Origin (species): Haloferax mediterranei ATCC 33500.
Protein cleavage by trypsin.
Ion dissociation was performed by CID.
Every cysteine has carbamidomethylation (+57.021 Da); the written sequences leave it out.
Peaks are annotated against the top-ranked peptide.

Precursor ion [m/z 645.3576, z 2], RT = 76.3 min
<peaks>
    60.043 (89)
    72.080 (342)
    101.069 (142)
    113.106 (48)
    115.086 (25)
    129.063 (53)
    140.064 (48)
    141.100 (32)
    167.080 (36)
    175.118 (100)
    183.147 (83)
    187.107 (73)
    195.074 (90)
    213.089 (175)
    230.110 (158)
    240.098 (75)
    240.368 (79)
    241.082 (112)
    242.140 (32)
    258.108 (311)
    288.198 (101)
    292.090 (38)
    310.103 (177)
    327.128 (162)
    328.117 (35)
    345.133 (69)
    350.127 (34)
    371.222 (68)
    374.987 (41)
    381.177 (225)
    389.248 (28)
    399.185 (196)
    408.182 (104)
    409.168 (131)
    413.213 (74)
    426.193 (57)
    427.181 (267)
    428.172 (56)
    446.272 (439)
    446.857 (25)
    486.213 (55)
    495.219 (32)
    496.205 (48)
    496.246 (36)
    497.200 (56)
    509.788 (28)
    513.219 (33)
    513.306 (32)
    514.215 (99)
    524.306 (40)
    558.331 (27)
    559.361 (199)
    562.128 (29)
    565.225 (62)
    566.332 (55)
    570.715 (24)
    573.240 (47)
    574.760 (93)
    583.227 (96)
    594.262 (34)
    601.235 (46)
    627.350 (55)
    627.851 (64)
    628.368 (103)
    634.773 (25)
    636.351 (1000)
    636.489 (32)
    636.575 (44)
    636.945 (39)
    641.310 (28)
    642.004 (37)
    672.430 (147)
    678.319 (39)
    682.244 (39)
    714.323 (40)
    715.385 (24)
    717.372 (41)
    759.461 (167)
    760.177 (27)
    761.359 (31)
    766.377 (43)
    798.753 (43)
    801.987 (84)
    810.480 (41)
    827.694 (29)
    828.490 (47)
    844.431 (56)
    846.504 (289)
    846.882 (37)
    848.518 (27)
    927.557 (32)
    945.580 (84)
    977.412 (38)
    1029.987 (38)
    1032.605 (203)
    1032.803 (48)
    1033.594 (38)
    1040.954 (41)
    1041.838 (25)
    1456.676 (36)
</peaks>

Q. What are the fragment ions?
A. y1 +R (175.118); y2 +L (288.198); y3 +T (389.248); y4 +G (446.272); y5 +L (559.361); y6 +L (672.430); y7 +S (759.461); y8 +S (846.504); y9 +V (945.580); y10 +S (1032.605); b2 +QE (258.108); b8 (844.431); y8-H2O (828.490); y9-H2O (927.557); b2-H2O (240.098); b2-NH3 (241.082); b3-H2O (327.128); b3-NH3 (328.117); b4-H2O (426.193); b4-NH3 (427.181); b5-NH3 (514.215); b6-NH3 (601.235); b7-NH3 (714.323); a1 (101.069); a2 (230.110); parent-H2O(2+) (636.351); internal SV (187.107); immonium S (60.043); immonium V (72.080)

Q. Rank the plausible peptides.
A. QESVSSLLGTLR (99%)

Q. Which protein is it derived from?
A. Uncharacterized protein (HFX_1292, I3R444), residues 112 to 123.

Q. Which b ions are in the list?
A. b2 and b8.